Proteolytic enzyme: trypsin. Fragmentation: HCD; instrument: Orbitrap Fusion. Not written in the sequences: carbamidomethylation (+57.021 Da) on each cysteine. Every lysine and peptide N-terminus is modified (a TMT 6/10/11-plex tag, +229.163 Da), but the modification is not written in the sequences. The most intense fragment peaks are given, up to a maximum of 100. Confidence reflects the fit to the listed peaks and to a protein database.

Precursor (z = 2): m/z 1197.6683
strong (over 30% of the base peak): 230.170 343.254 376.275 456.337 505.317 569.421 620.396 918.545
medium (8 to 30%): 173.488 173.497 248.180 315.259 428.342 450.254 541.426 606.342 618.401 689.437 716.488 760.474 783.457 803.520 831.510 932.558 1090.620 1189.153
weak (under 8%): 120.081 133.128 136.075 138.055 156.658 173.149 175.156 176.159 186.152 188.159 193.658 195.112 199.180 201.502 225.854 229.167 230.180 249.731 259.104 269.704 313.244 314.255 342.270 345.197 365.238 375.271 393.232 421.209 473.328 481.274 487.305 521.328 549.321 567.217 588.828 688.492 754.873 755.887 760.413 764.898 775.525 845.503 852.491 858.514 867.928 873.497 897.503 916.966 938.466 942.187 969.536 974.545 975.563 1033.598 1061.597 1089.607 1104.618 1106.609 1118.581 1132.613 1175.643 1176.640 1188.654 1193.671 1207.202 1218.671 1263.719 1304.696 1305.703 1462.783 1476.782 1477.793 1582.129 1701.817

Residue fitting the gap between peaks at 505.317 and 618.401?
A gap of 113.084 fits leucine or isoleucine (L/I), residue mass 113.084.

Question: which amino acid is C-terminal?
K (lysine).

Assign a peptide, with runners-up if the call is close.
LLLFSDGNSQGTTAAAIEK (99%)

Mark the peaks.
120.081 Imm-F | 230.170 intact tag | 259.104 int GNS | 315.259 a1 | 343.254 b1 | 376.275 y1 | 428.342 a2 | 456.337 b2 | 487.305 y2-H2O | 505.317 y2 | 541.426 a3 | 569.421 b3 | 618.401 y3 | 688.492 a4 | 689.437 y4 | 716.488 b4 | 760.474 y5 | 775.525 a5 | 803.520 b5 | 831.510 y6 | 918.545 b6 | 932.558 y7 | 975.563 b7 | 1033.598 y8 | 1089.607 b8 | 1090.620 y9 | 1176.640 b9 | 1188.654 p-H2O++ | 1189.153 p-NH3++ | 1218.671 y10 | 1304.696 b10 | 1305.703 y11 | 1462.783 b12 | 1476.782 y13 | 1477.793 y13 13C
Probable co-eluting peptide: YGVGPGITSAPVVANYPFK (2+), giving 450.254 b2 | 549.321 b3 | 606.342 b4 | 620.396 y3 | 760.413 b6 | 783.457 y4 | 873.497 b7 | 897.503 y5 | 974.545 b8 | 1132.613 b10 | 1263.719 y9